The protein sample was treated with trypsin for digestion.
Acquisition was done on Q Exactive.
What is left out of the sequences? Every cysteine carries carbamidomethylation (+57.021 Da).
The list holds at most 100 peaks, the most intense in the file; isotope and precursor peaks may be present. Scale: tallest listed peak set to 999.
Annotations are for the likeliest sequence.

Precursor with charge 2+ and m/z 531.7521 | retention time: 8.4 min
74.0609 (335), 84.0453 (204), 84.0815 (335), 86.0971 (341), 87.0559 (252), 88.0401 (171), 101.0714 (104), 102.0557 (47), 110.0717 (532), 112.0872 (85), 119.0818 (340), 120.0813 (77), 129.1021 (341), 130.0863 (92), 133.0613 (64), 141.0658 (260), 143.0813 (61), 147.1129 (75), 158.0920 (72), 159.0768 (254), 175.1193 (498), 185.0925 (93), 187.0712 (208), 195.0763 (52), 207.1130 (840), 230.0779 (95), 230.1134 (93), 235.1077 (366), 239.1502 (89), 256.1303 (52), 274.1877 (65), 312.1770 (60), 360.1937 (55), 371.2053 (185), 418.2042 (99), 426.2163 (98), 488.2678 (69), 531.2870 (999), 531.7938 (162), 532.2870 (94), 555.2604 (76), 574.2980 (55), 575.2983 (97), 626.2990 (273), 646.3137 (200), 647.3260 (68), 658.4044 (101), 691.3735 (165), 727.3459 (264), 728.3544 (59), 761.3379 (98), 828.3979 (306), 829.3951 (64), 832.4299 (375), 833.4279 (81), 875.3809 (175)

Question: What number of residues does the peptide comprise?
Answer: 9 residues long.

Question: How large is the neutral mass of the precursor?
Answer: The expression (m/z − 1.00728) × 2 evaluates to 1061.490 Da.

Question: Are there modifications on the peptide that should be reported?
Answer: Modifications to report: none.

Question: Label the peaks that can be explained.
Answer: 74.0609 = T immonium; 84.0453 = E-18 immonium; 87.0559 = N immonium; 102.0557 = E immonium; 110.0717 = H immonium; 112.0872 = R-17 immonium; 120.0813 = F immonium; 158.0920 = y1-17; 175.1193 = y1; 207.1130 = a2; 235.1077 = b2; 312.1770 = y2; 426.2163 = y3; 555.2604 = y4; 626.2990 = y5; 727.3459 = y6; 728.3544 = y6 M+1; 828.3979 = y7; 829.3951 = y7 M+1

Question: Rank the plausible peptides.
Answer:
1. SFTTAENHR (prob. 99%)

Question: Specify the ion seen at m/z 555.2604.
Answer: The peak at m/z 555.2604 belongs to y4, i.e. the last 4 residues (ENHR), charge 1+.

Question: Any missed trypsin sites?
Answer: Zero.